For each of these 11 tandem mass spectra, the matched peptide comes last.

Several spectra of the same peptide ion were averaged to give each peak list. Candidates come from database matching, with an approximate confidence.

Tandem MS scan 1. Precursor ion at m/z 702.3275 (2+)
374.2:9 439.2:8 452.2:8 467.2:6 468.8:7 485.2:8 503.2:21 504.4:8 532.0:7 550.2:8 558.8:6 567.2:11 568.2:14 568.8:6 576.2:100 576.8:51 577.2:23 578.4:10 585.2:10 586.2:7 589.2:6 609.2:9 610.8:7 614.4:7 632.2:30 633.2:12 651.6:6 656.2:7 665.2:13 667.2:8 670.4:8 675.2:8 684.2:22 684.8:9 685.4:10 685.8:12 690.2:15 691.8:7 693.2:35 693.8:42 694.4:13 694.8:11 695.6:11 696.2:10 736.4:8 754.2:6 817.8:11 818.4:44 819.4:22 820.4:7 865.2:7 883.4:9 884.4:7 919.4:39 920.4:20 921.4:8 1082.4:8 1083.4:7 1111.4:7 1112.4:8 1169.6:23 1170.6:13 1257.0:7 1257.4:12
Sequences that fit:
1. FSSYTWEEVQK (99%)
Calculated monoisotopic mass: 1402.6405 Da
From protein: Acyl-CoA 6-desaturase (fads2, Q9DEX7)
Position in protein: 18-28
Order taken from the database: F1-S2, V9-Q10
Fragment annotation: 374.2: y3 | 467.2: b4-H2O | 503.2: y4 | 504.4: y4 isotope | 568.2: b5-H2O | 576.2: y9-H2O 2+ | 585.2: y9 2+ | 614.4: y5-H2O | 632.2: y5 | 633.2: y5 isotope | 693.2: parent-H2O 2+ | 754.2: b6-H2O | 818.4: y6 | 819.4: y6 isotope | 883.4: b7-H2O | 884.4: b7-H2O isotope | 919.4: y7 | 920.4: y7 isotope | 1082.4: y8 | 1083.4: y8 isotope | 1111.4: b9-H2O | 1169.6: y9 | 1170.6: y9 isotope | 1257.4: b10

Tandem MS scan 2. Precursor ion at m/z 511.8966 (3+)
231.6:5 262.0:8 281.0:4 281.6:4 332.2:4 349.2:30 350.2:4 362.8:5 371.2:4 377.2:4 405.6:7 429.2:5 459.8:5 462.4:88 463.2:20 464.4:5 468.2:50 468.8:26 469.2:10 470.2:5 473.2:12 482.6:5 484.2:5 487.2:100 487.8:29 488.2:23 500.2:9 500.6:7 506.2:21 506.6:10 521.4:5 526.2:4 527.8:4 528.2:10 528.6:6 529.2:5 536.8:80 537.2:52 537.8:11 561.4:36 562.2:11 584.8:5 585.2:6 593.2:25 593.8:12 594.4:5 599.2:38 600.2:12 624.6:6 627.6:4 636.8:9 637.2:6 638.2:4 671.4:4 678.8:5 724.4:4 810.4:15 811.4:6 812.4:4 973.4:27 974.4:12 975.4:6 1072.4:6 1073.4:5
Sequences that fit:
1. DEWMTFDFLAMK (90%)
Calculated monoisotopic mass: 1532.6680 Da
From protein: CWF19-like protein 2 (cwf19l2, Q3LSS0)
Position in protein: 149-160
Order taken from the database: D1-M4, T5-F6, D7-F8, A10-K12
Fragment annotation: 349.2: y3 | 350.2: y3 isotope | 362.8: y6 2+ | 462.4: y4 | 487.2: y8 2+ | 506.2: parent-H2O 3+ | 536.8: b8 2+ | 593.2: b9 2+ | 636.8: y10-NH3 2+ or y10-H2O 2+ | 724.4: y6 | 810.4: b6 | 811.4: b6 isotope | 1072.4: b8 | 1073.4: b8 isotope

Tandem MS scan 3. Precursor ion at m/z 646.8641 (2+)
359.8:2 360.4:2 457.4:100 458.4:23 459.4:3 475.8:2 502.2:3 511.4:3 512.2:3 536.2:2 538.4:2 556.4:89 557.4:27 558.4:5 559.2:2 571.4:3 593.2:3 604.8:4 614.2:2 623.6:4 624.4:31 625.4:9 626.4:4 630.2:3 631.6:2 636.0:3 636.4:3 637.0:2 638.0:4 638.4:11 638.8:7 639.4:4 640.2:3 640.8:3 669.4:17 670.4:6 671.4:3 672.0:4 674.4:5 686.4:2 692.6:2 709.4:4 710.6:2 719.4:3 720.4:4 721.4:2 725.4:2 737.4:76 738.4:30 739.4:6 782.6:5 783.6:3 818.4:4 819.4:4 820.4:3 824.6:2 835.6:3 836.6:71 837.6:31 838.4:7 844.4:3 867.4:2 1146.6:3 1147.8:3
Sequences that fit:
1. Q(-17.03)IGDNLIVPGGVK (99%)
Calculated monoisotopic mass: 1291.7136 Da
From protein: Dihydropyrimidinase-related protein 3 (dpysl3, Q52PJ5)
Position in protein: 44-56
Order taken from the database: Q1-N5, G10-V12
Fragment annotation: 360.4: y4 | 457.4: y5 | 458.4: y5 isotope | 511.4: b5 | 538.4: y6-H2O | 556.4: y6 | 557.4: y6 isotope | 624.4: b6 | 625.4: b6 isotope | 669.4: y7 | 670.4: y7 isotope | 719.4: b7-H2O | 720.4: b7-NH3 | 721.4: b7-NH3 isotope | 737.4: b7 | 738.4: b7 isotope | 782.6: y8 | 783.6: y8 isotope | 836.6: b8 | 837.6: b8 isotope | 1146.6: b12

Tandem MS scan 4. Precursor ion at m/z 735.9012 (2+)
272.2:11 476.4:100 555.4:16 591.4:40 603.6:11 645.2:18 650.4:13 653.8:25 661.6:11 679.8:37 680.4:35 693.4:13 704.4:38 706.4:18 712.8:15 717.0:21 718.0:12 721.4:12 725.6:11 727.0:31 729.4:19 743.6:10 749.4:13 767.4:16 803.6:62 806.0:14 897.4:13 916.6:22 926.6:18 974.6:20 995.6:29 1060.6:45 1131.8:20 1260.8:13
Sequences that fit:
1. IPEASGIVIDGFPR (99%)
Calculated monoisotopic mass: 1469.7878 Da
Order taken from the database: S5-G6, G11-F12, P13-R14
Fragment annotation: 272.2: y2 | 476.4: y4 | 555.4: b6 | 591.4: y5 | 650.4: b7-H2O | 679.8: y13 2+ | 704.4: y6 | 727.0: parent-H2O 2+ | 767.4: b8 | 803.6: y7 | 916.6: y8 | 995.6: b10 | 1060.6: y10 | 1131.8: y11 | 1260.8: y12

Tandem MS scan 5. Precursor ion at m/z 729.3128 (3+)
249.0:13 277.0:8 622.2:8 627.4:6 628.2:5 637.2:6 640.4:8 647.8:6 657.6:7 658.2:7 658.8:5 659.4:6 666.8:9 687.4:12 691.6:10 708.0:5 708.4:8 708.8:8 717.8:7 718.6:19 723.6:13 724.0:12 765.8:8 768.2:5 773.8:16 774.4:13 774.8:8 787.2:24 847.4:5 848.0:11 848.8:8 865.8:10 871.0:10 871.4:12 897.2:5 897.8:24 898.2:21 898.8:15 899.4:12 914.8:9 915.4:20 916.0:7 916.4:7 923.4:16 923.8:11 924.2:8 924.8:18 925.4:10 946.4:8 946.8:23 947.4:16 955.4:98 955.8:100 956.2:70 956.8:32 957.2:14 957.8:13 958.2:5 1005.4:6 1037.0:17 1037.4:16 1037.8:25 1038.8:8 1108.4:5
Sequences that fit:
1. IYDTM(+15.99)LHM(+15.99)AYQEC(+57.02)YSTK (99%)
Calculated monoisotopic mass: 2184.9166 Da
Order taken from the database: L6-M8, C13-K17
Fragment annotation: 277.0: b2 | 622.2: b5-H2O | 627.4: b10-H2O 2+ | 658.2: y5 | 708.4: y11-H2O 2+ | 723.6: parent-H2O 3+ | 773.8: y12 2+ | 787.2: y6 | 847.4: y13 2+ | 897.8: y14 2+ | 915.4: y7 | 946.4: y15-H2O 2+ | 955.8: y15 2+ | 1037.0: y16 2+ | 1037.4: b8 | 1108.4: b9

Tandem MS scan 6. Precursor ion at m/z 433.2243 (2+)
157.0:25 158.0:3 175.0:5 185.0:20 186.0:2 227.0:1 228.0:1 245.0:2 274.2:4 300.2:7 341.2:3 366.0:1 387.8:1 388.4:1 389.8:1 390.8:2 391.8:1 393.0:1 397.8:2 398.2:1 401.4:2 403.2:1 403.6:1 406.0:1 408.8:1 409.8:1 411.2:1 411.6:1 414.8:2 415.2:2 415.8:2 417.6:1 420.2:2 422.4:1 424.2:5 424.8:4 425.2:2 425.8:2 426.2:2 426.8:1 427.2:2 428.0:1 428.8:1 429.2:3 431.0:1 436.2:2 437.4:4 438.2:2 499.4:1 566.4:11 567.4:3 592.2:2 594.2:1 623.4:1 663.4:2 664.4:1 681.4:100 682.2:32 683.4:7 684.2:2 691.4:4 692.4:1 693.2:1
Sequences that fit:
1. AIDEYVR (99%)
Calculated monoisotopic mass: 864.4341 Da
From protein: All-trans-retinol 13,14-reductase (retsat, Q5BLE8)
Position in protein: 185-191
Order taken from the database: none
Fragment annotation: 157.0: a2 or y1-H2O | 175.0: y1 | 185.0: b2 | 274.2: y2 | 300.2: b3 | 341.2: y5 2+ | 397.8: y6 2+ | 424.2: parent-H2O 2+ | 429.2: b4 | 437.4: y3 | 438.2: y3 isotope | 566.4: y4 | 567.4: y4 isotope | 681.4: y5 | 691.4: b6 | 692.4: b6 isotope

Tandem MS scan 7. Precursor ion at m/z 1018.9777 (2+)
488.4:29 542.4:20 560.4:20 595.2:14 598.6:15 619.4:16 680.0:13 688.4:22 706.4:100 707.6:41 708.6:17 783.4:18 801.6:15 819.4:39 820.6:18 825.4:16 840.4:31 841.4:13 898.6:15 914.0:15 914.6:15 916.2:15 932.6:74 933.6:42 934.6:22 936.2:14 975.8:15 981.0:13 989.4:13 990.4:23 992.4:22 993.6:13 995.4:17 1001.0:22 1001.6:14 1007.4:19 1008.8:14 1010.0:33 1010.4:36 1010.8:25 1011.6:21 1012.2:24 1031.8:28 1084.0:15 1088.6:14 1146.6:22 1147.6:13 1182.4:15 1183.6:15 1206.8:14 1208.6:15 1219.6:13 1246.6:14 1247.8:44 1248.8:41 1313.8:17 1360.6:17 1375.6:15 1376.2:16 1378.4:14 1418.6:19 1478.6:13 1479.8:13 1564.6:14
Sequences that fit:
1. IEDDSTETDVLISMGFHK (99%)
Calculated monoisotopic mass: 2035.9408 Da
Order taken from the database: I1-D3, D4-S5, T6-E7, G15-K18
Fragment annotation: 488.4: y4 | 542.4: b5-H2O | 560.4: b5 | 619.4: y5 | 688.4: y6-H2O | 706.4: y6 | 707.6: y6 isotope | 819.4: y7 | 820.6: y7 isotope | 840.4: y15 2+ | 914.6: y8-H2O | 932.6: y8 | 933.6: y8 isotope | 1010.4: parent-H2O 2+ | 1031.8: y9 | 1146.6: y10 | 1147.6: y10 isotope | 1247.8: y11 | 1248.8: y11 isotope | 1313.8: b12-H2O | 1418.6: b13

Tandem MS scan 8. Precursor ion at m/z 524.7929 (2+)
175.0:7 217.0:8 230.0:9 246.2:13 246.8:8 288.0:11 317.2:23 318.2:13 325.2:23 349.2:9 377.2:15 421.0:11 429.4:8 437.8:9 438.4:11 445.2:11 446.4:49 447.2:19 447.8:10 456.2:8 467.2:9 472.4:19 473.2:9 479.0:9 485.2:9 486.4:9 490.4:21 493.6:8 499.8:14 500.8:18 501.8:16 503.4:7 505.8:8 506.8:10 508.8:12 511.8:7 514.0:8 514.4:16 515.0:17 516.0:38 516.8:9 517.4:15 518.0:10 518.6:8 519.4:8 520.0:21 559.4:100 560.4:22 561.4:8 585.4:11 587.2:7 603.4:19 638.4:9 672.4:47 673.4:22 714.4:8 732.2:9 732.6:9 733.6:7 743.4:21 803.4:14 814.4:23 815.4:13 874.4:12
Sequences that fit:
1. FSAALLEAAR (99%)
Calculated monoisotopic mass: 1047.5713 Da
From protein: Fatty-acid amide hydrolase 2-B (faah2b, Q05AM4)
Position in protein: 90-99
Order taken from the database: F1-S2
Fragment annotation: 175.0: y1 | 246.2: y2 | 317.2: y3 | 349.2: a4 | 377.2: b4 | 446.4: y4 | 447.2: y4 isotope | 516.0: parent-H2O 2+ | 559.4: y5 | 560.4: y5 isotope | 585.4: b6-H2O | 603.4: b6 | 672.4: y6 | 673.4: y6 isotope | 714.4: b7-H2O | 743.4: y7 | 803.4: b8 | 814.4: y8 | 815.4: y8 isotope | 874.4: b9

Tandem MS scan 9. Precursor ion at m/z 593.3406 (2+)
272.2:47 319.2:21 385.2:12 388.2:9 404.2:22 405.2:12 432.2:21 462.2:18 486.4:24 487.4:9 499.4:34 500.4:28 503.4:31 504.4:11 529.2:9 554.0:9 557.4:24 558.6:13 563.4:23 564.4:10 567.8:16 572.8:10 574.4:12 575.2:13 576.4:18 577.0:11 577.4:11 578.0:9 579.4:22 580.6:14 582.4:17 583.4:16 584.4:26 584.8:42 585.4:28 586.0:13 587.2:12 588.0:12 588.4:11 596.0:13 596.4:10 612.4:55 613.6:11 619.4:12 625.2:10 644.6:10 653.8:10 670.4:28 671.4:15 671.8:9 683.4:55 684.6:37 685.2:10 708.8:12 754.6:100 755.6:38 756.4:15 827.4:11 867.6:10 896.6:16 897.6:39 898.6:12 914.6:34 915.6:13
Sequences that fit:
1. FGNIAALNLPR (99%)
Calculated monoisotopic mass: 1184.6666 Da
Order taken from the database: F1-N3, P10-R11
Fragment annotation: 272.2: y2 | 319.2: b3 | 385.2: y3 | 432.2: b4 | 499.4: y4 | 503.4: b5 | 504.4: b5 isotope | 574.4: b6 | 584.8: parent-H2O 2+ | 612.4: y5 | 613.6: y5 isotope | 670.4: b7-NH3 | 671.4: b7-NH3 isotope | 683.4: y6 | 754.6: y7 | 755.6: y7 isotope | 867.6: y8 | 896.6: b9-H2O | 914.6: b9 | 915.6: b9 isotope

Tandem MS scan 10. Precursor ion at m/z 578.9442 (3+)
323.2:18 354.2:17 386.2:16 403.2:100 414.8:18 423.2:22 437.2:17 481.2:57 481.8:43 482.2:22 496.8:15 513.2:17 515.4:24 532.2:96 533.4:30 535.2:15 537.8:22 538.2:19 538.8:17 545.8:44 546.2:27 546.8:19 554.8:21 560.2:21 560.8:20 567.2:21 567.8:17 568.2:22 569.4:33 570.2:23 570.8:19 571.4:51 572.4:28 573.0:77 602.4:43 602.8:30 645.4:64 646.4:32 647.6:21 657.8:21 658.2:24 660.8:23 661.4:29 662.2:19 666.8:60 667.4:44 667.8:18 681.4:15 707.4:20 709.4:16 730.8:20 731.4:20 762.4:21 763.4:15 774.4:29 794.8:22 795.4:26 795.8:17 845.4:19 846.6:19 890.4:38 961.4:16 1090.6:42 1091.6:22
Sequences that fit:
1. Q(-17.03)KYEETQAELEGAQK (99%)
Calculated monoisotopic mass: 1733.8108 Da
Order taken from the database: Q1-E5, L10-A13
Fragment annotation: 323.2: y6 2+ | 386.2: b3-NH3 or y4-NH3 | 403.2: y4 or b3 | 423.2: y8 2+ | 481.2: b8 2+ | 532.2: b4 or y5 | 537.8: y10 2+ | 545.8: b9 2+ | 573.0: parent-H2O 3+ | 602.4: y11 2+ or b10 2+ | 645.4: y6 | 646.4: y6 isotope | 657.8: b11-H2O 2+ or y12-H2O 2+ | 661.4: b5 | 666.8: y12 2+ or b11 2+ | 730.8: b13 2+ | 762.4: b6 | 774.4: y7 | 794.8: b14 2+ | 845.4: y8 | 890.4: b7 | 961.4: b8 | 1090.6: b9 | 1091.6: b9 isotope

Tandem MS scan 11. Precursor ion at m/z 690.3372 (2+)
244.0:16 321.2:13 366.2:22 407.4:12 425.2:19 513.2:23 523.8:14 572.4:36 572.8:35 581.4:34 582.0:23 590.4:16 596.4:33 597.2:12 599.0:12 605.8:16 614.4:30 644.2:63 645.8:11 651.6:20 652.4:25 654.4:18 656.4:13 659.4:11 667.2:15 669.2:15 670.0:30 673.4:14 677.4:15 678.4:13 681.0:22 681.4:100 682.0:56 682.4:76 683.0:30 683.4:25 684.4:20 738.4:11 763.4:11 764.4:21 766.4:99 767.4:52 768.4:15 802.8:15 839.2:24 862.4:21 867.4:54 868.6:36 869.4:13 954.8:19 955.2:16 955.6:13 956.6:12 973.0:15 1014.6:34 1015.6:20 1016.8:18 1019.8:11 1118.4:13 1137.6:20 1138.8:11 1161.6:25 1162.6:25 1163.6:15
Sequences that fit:
1. AFFFTPDFYPK (99%)
Calculated monoisotopic mass: 1378.6598 Da
Order taken from the database: A1-F2, D7-K11
Fragment annotation: 366.2: b3 | 513.2: b4 | 581.4: y9 2+ | 596.4: b5-H2O | 614.4: b5 | 669.2: y5 | 681.4: parent-H2O 2+ | 766.4: y6 | 767.4: y6 isotope | 867.4: y7 | 868.6: y7 isotope | 1014.6: y8 | 1015.6: y8 isotope | 1161.6: y9

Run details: The sample comes from Danio rerio. Precursor fragmentation: CID. Low-resolution MS/MS; allow 0.5 m/z on fragment masses.